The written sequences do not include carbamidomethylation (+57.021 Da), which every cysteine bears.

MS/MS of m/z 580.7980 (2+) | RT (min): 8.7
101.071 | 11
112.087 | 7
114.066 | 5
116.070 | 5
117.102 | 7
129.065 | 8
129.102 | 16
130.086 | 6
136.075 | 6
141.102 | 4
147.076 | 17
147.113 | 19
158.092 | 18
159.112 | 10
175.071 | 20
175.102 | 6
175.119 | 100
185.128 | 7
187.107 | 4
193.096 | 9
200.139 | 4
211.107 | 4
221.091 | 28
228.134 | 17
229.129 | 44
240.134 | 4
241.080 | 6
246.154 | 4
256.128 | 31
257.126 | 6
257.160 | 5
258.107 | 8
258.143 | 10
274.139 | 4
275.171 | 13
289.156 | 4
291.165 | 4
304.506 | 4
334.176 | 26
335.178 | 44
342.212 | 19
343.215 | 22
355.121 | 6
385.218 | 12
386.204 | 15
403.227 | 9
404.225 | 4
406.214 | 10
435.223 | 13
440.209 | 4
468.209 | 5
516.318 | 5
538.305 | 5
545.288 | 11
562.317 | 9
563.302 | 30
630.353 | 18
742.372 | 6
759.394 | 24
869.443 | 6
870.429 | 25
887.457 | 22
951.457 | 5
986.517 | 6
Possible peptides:
* SSVQENIQQK - 99%
Modifications: none; Molecular formula: C47H81N15O19; Theoretical neutral mass: 1159.5833 Da; Error: -1.6 ppm; Share of listed intensity explained: 37%; Bond coverage: 8 of 9; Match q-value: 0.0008; Precursor neutral mass: 1159.581 Da; Peptide ends: one end was not made by the enzyme; Residues the ladder does not order: none
Identified fragments: 101.07 = immonium Q, 129.10 = y(1)-H2O, 130.09 = y(1)-NH3, 147.08 = a(2), 147.11 = y(1), 175.07 = b(2), 256.13 = b(3)-H2O, 257.16 = y(2)-H2O, 258.14 = y(2)-NH3, 274.14 = b(3), 275.17 = y(2), 385.22 = y(3)-H2O, 386.20 = y(3)-NH3, 403.23 = y(3), 435.22 = y(7)-H2O++, 516.32 = y(4), 630.35 = y(5), 742.37 = y(6)-NH3, 759.39 = y(6), 869.44 = y(7)-H2O, 870.43 = y(7)-NH3, 887.46 = y(7), 986.52 = y(8)

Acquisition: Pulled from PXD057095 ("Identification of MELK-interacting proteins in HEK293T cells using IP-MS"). The origin of the sample is Homo sapiens. Sample details: strain: HEK293T; material: cell lysate; extract: anti-FLAG immunoprecipitate, 3×FLAG peptide eluate; time: 48 h after transfection. Enzyme: trypsin. Acquisition details: instrument Q Exactive HF, fragmentation HCD.